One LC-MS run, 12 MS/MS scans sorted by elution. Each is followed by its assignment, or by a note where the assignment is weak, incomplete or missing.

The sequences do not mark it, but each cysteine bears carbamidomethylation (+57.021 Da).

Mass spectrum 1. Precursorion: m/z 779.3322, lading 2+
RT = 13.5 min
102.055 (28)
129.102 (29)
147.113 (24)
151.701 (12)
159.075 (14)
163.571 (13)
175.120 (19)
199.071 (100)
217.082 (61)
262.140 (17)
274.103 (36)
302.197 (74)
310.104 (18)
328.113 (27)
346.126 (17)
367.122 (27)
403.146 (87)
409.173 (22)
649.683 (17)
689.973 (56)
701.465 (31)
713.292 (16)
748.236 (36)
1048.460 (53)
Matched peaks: nothing assigned
Best match: not identified
Measured neutral mass: 1556.650 Da

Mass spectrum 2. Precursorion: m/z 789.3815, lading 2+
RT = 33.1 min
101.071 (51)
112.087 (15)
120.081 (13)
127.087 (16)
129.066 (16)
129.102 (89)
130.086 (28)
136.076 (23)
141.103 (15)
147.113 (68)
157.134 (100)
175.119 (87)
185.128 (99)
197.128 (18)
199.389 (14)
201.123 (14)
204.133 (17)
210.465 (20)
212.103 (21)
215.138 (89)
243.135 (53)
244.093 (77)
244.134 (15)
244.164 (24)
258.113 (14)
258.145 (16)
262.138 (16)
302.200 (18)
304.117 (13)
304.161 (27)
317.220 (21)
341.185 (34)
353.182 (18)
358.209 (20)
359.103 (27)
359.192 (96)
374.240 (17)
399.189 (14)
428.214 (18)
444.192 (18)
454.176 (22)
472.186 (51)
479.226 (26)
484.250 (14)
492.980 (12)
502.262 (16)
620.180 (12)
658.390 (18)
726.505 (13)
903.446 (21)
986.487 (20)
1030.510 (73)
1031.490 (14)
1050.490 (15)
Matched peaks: nothing assigned
Best match: unidentified
Measured neutral mass: 1576.748 Da

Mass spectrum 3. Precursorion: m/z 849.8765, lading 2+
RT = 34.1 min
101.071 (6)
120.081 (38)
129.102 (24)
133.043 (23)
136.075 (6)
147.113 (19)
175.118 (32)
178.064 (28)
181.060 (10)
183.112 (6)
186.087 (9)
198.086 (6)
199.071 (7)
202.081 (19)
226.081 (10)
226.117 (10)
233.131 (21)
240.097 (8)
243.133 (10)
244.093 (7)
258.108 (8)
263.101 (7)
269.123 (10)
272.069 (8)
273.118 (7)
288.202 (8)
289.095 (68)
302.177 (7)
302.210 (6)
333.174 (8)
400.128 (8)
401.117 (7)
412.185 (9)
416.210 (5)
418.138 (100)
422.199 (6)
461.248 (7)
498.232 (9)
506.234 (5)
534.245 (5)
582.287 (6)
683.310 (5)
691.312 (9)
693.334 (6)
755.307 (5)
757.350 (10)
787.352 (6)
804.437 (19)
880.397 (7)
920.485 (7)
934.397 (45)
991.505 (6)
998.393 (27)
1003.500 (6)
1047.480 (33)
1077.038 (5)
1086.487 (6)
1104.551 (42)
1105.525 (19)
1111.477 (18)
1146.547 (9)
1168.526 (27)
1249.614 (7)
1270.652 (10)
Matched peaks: 147.113: y1 +K | 757.350: y6 | 1168.526: y10 | 289.095: b2 +CQ | 418.138: b3 +E | 129.102: y1-H2O | 272.069: b2-NH3 | 400.128: b3-H2O | 133.043: a1 | 412.185: int PQAD | 101.071: immonium Q | 120.081: immonium F
Best match: CQEIPQADFSTM(ox)QK
How sure: probable, 90%
Modified residues: oxidation on M12; Precursor error: -0.3 ppm; Taxon: Phaeodactylum tricornutum; Measured neutral mass: 1697.738 Da

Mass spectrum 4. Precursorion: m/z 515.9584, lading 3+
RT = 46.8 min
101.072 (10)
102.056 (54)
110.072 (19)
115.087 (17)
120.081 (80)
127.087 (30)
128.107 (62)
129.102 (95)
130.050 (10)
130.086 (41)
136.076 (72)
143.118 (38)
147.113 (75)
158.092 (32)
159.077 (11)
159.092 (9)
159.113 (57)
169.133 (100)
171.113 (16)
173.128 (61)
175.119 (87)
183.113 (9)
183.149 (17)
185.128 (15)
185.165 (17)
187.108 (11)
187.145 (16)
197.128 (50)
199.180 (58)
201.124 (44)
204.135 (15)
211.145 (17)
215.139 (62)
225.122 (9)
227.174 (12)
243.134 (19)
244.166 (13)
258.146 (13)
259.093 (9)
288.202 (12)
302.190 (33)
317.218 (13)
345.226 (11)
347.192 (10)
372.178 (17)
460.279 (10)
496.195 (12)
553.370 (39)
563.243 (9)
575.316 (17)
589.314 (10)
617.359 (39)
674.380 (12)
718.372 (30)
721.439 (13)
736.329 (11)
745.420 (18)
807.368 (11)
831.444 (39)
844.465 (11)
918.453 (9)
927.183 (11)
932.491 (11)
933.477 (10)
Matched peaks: 147.113: y1 +K | 204.135: y2 +G | 317.218: y3 +L | 159.113: y3^2+ | 244.166: y5^2+ +VA | 721.439: y7 +PH | 227.174: b2 +IL | 129.102: y1-H2O | 130.086: y1-NH3 | 187.108: y2-NH3 | 199.180: a2 | 102.056: immonium E | 110.072: immonium H
Best match: ILPVASDEPHVALGK
How sure: favoured, 75%
Measured neutral mass: 1544.853 Da

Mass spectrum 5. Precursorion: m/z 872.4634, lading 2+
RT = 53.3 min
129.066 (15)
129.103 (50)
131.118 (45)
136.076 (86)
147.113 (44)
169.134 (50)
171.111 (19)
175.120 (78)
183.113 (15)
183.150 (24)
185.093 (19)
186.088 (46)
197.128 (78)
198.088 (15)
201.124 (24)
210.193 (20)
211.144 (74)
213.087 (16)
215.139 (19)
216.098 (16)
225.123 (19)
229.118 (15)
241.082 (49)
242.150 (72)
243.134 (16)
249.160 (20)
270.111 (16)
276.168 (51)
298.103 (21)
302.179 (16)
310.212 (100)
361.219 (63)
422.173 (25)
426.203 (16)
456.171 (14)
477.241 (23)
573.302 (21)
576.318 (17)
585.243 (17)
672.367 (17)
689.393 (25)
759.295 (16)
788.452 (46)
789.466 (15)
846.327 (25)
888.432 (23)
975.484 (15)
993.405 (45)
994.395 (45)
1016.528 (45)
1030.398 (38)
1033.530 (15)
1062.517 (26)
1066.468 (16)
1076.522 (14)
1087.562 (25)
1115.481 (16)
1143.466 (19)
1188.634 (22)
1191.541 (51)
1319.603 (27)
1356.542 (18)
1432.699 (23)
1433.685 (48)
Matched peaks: 147.113: y1 +K | 1016.528: y9 | 1087.562: y10 +A | 1188.634: y11 +T | 242.150: b2 +LQ | 129.103: y1-H2O | 225.123: b2-NH3 | 426.203: b4-NH3
Best match: LQSNLTATQNDLNALK
How sure: probable, 85%
Modified residues: none; Precursor error: -2.3 ppm; Taxon: Phaeodactylum tricornutum; Measured neutral mass: 1742.912 Da

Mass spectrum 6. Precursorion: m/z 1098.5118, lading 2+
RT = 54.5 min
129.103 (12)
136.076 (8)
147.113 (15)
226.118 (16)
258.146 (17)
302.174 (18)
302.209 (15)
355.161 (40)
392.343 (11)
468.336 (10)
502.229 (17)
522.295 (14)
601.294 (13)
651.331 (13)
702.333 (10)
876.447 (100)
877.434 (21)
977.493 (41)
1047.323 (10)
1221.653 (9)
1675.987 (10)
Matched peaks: 147.113: y1 +K | 522.295: y4 +FVE | 651.331: y5 +E | 876.447: y7 +PQ | 977.493: y8 +T | 258.146: y2-H2O | 226.118: b3-H2O | 129.103: a2 | 355.161: int PQE | 502.229: int PQEF
Best match: VGSM(ox)GGGEDTAQITPQEFVEK
How sure: probable, 90%
Modified residues: oxidation on M4; Precursor error: +1.7 ppm; Taxon: Phaeodactylum tricornutum; Measured neutral mass: 2195.009 Da

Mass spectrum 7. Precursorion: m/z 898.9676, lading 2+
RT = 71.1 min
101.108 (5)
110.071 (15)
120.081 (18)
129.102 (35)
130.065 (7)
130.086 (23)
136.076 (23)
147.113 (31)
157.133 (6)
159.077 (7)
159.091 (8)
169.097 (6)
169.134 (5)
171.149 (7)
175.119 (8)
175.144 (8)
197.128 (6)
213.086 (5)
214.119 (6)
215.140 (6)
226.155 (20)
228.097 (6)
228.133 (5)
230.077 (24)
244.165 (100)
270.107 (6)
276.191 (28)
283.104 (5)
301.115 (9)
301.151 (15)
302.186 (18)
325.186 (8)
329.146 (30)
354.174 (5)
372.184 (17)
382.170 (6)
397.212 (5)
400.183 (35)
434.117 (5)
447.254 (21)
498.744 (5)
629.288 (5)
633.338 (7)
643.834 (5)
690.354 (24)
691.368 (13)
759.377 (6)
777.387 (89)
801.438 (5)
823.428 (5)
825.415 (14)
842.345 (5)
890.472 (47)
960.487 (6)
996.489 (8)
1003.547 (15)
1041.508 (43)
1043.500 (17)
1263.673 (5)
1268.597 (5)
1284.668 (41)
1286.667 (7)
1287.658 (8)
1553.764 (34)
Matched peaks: 147.113: y1 +K | 244.165: y2 +P | 397.212: b4 | 1553.764: b13 | 777.387: b13^2+ | 129.102: y1-H2O | 130.086: y1-NH3 | 226.155: y2-H2O | 101.108: immonium K | 110.071: immonium H | 120.081: immonium F | 159.091: immonium W
Best match: TPTPFVWWRSTGHPK
How sure: outside chance, 35%
Measured neutral mass: 1795.921 Da

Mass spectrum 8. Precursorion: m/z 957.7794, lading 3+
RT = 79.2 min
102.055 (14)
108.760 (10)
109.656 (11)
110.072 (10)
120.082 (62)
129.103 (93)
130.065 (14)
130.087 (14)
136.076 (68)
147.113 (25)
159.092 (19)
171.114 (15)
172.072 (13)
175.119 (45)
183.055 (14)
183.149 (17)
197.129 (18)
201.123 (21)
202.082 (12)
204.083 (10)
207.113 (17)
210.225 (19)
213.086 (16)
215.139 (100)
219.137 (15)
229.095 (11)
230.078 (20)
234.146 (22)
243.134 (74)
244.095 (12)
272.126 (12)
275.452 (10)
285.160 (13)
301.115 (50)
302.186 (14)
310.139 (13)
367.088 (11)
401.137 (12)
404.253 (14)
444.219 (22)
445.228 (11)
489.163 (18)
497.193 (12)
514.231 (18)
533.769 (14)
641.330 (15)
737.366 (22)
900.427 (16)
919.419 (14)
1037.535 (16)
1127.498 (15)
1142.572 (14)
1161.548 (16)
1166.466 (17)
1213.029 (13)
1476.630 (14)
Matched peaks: 147.113: y1 +K | 234.146: y2 +S | 404.253: y4 +GI | 737.366: y6 +WM(ox) | 900.427: y7 +Y | 1142.572: y9 +EL | 171.114: b2 +LG | 285.160: b3 +N | 514.231: b5 +ND | 129.103: y1-H2O | 130.087: y1-NH3 | 497.193: b5-NH3 | 102.055: immonium E | 136.076: immonium Y | 159.092: immonium W
Best match: LGNNDPDEM(ox)LLEEKDELYWM(ox)GISK
How sure: probable, 90%
Modified residues: oxidation on M9 and oxidation on M20; Precursor error: +6.0 ppm; Taxon: Phaeodactylum tricornutum; Measured neutral mass: 2870.316 Da

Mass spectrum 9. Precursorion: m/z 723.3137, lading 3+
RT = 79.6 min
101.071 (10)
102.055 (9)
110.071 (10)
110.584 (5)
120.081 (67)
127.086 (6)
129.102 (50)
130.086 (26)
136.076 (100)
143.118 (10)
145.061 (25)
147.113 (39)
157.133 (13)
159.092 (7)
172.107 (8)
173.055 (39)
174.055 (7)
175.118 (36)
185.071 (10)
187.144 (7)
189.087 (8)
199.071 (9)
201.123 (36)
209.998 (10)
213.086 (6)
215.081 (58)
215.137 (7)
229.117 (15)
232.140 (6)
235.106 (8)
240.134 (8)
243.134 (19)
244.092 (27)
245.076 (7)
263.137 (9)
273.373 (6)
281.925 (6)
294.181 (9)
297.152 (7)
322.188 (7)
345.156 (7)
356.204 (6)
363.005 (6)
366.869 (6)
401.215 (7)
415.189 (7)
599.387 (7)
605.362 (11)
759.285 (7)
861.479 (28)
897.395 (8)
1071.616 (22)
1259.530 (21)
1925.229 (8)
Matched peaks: nothing assigned
Best match: none found
Measured neutral mass: 2166.919 Da

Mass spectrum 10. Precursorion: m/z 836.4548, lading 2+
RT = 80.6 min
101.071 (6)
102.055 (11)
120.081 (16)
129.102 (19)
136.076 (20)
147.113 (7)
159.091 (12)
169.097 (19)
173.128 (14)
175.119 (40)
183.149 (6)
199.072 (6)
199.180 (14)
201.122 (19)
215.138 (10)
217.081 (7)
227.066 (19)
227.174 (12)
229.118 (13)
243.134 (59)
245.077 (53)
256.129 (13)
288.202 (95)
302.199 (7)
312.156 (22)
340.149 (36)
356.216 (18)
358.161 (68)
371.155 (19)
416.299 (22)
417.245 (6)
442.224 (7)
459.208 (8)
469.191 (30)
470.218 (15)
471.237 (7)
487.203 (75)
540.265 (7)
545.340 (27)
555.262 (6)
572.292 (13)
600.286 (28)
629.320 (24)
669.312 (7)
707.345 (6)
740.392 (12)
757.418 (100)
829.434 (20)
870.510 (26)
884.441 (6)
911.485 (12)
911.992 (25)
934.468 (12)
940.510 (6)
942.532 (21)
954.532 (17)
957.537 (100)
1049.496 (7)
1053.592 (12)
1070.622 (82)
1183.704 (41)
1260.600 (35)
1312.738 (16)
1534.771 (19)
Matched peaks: 147.113: y1 +K | 229.118: b2 +LD | 358.161: b3 +E | 459.208: b4 +T | 572.292: b5 +I | 629.320: b6 +G | 129.102: y1-H2O | 340.149: b3-H2O | 934.468: b9-NH3 | 201.122: a2 | 471.237: int HGIY | 102.055: immonium E | 136.076: immonium Y
Best match: LDETIGKHGIYNLAK
How sure: uncertain, 50%
Measured neutral mass: 1670.895 Da
Probable co-eluting peptide: EDLEIISIPDELRK, charge 2, m/z 835.45; its peaks: 245.077: b2 | 416.299: y3 | 487.203: b4 | 545.340: y4 | 600.286: b5 | 757.418: y6 | 957.537: y8 | 1070.622: y9 | 1183.704: y10 | 1312.738: y11

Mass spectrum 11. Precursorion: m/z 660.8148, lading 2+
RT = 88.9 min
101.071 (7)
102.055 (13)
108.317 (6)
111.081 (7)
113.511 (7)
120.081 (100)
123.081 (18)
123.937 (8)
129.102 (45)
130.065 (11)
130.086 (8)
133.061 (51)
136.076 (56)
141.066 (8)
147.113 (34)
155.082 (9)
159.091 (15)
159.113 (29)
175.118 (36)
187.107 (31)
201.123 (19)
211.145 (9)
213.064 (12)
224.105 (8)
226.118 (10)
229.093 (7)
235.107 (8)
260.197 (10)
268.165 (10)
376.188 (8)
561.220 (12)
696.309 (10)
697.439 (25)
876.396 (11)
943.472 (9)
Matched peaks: nothing assigned
Best match: no reliable match
Measured neutral mass: 1319.615 Da

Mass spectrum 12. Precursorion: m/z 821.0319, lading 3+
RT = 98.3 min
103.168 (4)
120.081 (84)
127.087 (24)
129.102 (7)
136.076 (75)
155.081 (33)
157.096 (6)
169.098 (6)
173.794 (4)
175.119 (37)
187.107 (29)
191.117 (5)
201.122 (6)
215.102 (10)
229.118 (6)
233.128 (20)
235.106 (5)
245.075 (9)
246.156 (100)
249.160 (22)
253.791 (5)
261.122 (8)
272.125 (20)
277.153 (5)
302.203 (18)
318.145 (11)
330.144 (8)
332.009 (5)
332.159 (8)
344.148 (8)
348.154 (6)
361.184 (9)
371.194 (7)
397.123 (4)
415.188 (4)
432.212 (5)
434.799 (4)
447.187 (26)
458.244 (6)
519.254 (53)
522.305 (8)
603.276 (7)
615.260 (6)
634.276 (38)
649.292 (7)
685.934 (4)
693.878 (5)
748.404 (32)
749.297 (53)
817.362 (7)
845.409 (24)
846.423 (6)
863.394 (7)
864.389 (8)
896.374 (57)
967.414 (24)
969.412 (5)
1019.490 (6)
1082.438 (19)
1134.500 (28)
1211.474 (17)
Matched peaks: 175.119: y1 +R | 246.156: y2 +A | 896.374: y8 | 519.254: b4 | 863.394: b7 +TGW | 603.276: b5-NH3 | 136.076: immonium Y
Best match: LNQYTGWCDVNLTSTGEM(ox)EAR
How sure: uncertain, 50%
Measured neutral mass: 2460.074 Da

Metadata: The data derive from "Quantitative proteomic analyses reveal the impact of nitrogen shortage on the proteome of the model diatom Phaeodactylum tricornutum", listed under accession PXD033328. Sample species: Phaeodactylum tricornutum. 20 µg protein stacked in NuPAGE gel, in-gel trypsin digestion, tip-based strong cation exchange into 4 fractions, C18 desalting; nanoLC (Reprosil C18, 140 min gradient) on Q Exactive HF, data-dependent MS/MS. The proteins were cleaved with trypsin. Instrument = Q Exactive HF; fragmentation = HCD.